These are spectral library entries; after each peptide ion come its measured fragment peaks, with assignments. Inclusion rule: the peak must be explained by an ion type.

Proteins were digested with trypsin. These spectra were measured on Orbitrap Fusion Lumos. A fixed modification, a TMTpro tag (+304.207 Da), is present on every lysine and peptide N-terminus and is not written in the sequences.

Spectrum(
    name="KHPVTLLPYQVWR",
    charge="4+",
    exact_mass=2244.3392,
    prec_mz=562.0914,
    data=[
    (175.118,52,"y1"),
    (233.128,52,"PY-CO internal"),
    (261.123,34,"PY internal"),
    (280.165,55,"PVT-H2O internal"),
    (292.129,16,"YQ internal"),
    (292.196,59,"b2^3+"),
    (298.175,35,"PVT internal"),
    (357.570,108,"b4^3+"),
    (369.262,93,"b1^2+"),
    (389.181,97,"PYQ internal"),
    (391.253,144,"b5^3+"),
    (424.723,62,"y6^2+"),
    (428.948,37,"b6^3+"),
    (437.791,999,"b2^2+"),
    (460.266,47,"y3"),
    (488.249,40,"PYQV internal"),
    (535.851,109,"b4^2+"),
    (577.370,180,"b5-H2O^2+"),
    (586.376,140,"b5^2+"),
    (588.324,116,"y4"),
    (633.913,63,"b6-H2O^2+"),
    (642.917,100,"b6^2+"),
    (699.459,37,"b7^2+"),
    (737.516,17,"b1"),
    (751.387,147,"y5"),
    (831.409,29,"y6-NH3"),
    (848.439,590,"y6"),
    (874.581,16,"b2"),
    (961.523,46,"y7"),
    (1074.608,19,"y8"),
    (1175.654,67,"y9")
]
)
Match confidence: confident

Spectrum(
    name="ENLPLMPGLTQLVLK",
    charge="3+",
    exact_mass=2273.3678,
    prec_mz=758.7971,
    data=[
    (451.320,748,"y1"),
    (497.270,286,"PGLTQ internal"),
    (548.303,171,"b2"),
    (564.403,816,"y2"),
    (610.356,142,"PGLTQL internal"),
    (661.384,837,"b3"),
    (663.474,415,"y3"),
    (702.442,141,"y10^2+"),
    (776.557,234,"y4"),
    (871.519,692,"b5"),
    (1002.560,999,"b6")
]
)
Match confidence: confident

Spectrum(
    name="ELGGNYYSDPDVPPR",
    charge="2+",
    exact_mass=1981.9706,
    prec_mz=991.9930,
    data=[
    (351.214,57,"y3-H2O"),
    (352.197,131,"y3-NH3"),
    (369.224,315,"y3"),
    (434.258,170,"b1"),
    (468.292,918,"y4"),
    (547.341,98,"b2"),
    (680.372,999,"y6"),
    (775.433,67,"b5"),
    (882.424,49,"y8"),
    (938.492,72,"b6"),
    (1101.550,58,"b7"),
    (1303.616,319,"b9"),
    (1436.640,87,"y13"),
    (1515.693,87,"b11")
]
)
Match confidence: confident

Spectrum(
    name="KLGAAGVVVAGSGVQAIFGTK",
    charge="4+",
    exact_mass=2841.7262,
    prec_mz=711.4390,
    data=[
    (200.103,67,"GAA internal"),
    (305.215,132,"whole tag"),
    (451.320,394,"y1"),
    (552.368,186,"y2"),
    (553.861,195,"b6^2+"),
    (603.396,571,"b7^2+"),
    (609.389,450,"y3"),
    (652.931,999,"b8^2+"),
    (702.465,511,"b9^2+"),
    (756.457,444,"y4"),
    (810.007,122,"b12^2+"),
    (829.516,208,"b13-H2O^2+"),
    (838.519,326,"b13^2+"),
    (888.058,116,"b14^2+"),
    (988.552,550,"y19-NH3^2+")
]
)
Match confidence: confident

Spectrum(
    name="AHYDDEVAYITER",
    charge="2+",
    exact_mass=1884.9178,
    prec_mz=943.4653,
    data=[
    (175.118,389,"y1"),
    (376.252,409,"b1"),
    (485.315,342,"a2"),
    (513.314,352,"b2"),
    (567.771,932,"b7^2+"),
    (603.290,469,"b8^2+"),
    (791.408,377,"b4"),
    (906.423,496,"b5"),
    (980.503,999,"y8"),
    (1095.534,761,"y9"),
    (1210.565,734,"y10"),
    (1373.622,459,"y11"),
    (1510.683,458,"y12")
]
)
Match confidence: confident

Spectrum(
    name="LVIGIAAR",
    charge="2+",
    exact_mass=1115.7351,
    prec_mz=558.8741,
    data=[
    (175.118,572,"y1"),
    (229.129,122,"y2-NH3"),
    (242.150,53,"GIA internal"),
    (246.155,92,"y2"),
    (300.166,215,"y3-NH3"),
    (305.214,251,"whole tag"),
    (313.186,55,"GIAA internal"),
    (317.192,91,"y3"),
    (390.303,167,"a1"),
    (418.298,555,"b1"),
    (430.276,57,"y4"),
    (470.271,62,"y5-NH3"),
    (487.298,249,"y5"),
    (517.366,571,"b2"),
    (549.869,153,"p-H2O^2+"),
    (583.354,67,"y6-NH3"),
    (600.381,298,"y6"),
    (630.450,287,"b3"),
    (687.472,999,"b4"),
    (699.449,570,"y7"),
    (772.560,96,"a5"),
    (800.557,347,"b5"),
    (871.592,302,"b6")
]
)
Match confidence: confident